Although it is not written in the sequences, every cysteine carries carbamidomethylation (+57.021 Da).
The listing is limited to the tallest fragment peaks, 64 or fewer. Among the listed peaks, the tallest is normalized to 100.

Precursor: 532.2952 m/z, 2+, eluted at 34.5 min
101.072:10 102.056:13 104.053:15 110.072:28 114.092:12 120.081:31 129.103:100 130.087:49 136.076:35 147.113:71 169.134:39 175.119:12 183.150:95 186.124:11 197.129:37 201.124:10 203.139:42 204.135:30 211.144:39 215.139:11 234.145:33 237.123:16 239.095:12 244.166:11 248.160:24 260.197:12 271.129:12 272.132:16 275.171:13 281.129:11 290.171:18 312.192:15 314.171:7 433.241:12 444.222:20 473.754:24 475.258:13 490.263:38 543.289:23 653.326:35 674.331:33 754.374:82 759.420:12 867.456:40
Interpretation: VPLTYGGQTK, near certain, 99%
Modified residues: none; Elemental formula: C48H78N12O15; Intensity explained: 64%; Backbone bonds with an ion: 7 of 9; Observed mass: 1062.576 Da; Stretches of unproven order: V1-P2, G7-Q8
Identified fragments:
101.072 10 imm Q
102.056 13 ?
104.053 15 ?
110.072 28 ?
114.092 12 ?
120.081 31 ?
129.103 100 y1-H2O
130.087 49 y1-NH3
136.076 35 imm Y
147.113 71 y1
169.134 39 a2
175.119 12 ?
183.150 95 PL-CO internal
186.124 11 ?
197.129 37 b2
201.124 10 ?
203.139 42 ?
204.135 30 ?
211.144 39 PL internal
215.139 11 LT internal
234.145 33 ?
237.123 16 y5-NH3++
239.095 12 ?
244.166 11 ?
248.160 24 y2
260.197 12 ?
271.129 12 ?
272.132 16 ?
275.171 13 ?
281.129 11 ?
290.171 18 ?
312.192 15 PLT internal
314.171 7 ?
433.241 12 y4
444.222 20 ?
473.754 24 y9-H2O++
475.258 13 PLTY internal
490.263 38 y5
543.289 23 ?
653.326 35 y6
674.331 33 ?
754.374 82 y7
759.420 12 ?
867.456 40 y8

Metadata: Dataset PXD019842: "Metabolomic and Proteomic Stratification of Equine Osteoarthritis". The sample material stems from Equus caballus. Conditions of this sample: material: synovial fluid; extract: ProteoMiner depleted. Protein digestion was performed with trypsin. The spectra were recorded on Q Exactive.